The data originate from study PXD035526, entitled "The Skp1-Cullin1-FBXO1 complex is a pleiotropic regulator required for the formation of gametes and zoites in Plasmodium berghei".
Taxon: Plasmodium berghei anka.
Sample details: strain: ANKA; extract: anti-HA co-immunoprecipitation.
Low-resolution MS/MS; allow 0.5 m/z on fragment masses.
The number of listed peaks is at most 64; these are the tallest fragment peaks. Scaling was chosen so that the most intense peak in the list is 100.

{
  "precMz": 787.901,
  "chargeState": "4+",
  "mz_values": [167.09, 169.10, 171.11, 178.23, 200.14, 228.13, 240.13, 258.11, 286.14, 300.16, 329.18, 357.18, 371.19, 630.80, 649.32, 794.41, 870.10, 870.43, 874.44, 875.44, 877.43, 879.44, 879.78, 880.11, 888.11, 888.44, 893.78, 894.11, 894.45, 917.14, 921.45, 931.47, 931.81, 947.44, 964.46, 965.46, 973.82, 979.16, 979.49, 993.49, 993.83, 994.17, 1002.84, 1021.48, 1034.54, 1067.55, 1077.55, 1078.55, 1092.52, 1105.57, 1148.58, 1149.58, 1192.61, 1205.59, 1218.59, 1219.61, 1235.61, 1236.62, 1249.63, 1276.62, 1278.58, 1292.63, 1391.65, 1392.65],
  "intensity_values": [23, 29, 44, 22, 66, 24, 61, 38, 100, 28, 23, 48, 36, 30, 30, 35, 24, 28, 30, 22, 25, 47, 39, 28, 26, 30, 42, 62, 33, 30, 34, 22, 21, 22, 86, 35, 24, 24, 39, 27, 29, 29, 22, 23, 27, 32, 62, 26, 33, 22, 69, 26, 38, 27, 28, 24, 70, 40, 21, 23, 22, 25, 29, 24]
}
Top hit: unassigned